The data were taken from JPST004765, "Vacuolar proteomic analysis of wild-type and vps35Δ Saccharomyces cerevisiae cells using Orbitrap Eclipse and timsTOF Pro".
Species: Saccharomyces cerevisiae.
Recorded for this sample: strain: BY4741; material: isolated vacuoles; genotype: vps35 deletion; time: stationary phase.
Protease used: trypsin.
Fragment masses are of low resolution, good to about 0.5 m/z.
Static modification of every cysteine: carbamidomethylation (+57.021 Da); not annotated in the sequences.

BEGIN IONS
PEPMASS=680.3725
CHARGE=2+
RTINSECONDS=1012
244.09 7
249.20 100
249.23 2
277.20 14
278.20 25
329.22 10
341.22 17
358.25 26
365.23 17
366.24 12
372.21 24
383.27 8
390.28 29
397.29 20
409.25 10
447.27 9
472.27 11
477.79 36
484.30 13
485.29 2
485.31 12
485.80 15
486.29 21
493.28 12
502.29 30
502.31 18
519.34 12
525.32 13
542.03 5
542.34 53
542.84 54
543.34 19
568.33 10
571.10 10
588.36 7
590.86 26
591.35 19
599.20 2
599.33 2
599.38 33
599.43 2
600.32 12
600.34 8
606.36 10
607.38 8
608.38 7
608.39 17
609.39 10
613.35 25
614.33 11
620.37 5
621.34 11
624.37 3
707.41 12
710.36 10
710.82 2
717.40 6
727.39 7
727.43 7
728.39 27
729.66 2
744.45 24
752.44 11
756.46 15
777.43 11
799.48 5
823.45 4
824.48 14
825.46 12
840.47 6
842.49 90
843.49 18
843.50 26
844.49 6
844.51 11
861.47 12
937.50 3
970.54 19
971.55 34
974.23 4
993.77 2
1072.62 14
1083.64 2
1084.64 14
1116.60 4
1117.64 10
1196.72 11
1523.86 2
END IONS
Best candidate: YLIQSFHLNPK, secure
Chemical formula: C65H98N16O16
Intensity explained: 37%
Protein: Chitobiosyldiphosphodolichol beta-mannosyltransferase (ALG1, P16661)
Residues: 209-219
Taxon: Saccharomyces cerevisiae
Precursor neutral mass: 1358.730 Da
Order not fixed by the main ion series: S5-F6, H7-L8, P10-K11
Fragment ions:
244.09,y(2) +PK
358.25,y(3) +N
608.39,y(5) +HL
842.49,y(7) +SF
970.54,y(8) +Q
485.80,y(8)++
1083.64,y(9) +I
542.34,y(9)++
1196.72,y(10) +L
599.20,y(10)++
277.20,b(2) +YL
390.28,b(3) +I
752.44,b(6) +QSF
1116.60,b(9) +HLN
341.22,y(3)-NH3
591.35,y(5)-NH3
824.48,y(7)-H2O
372.21,b(3)-H2O
588.36,b(5)-NH3
249.20,a(2)
843.49,y(7) isotope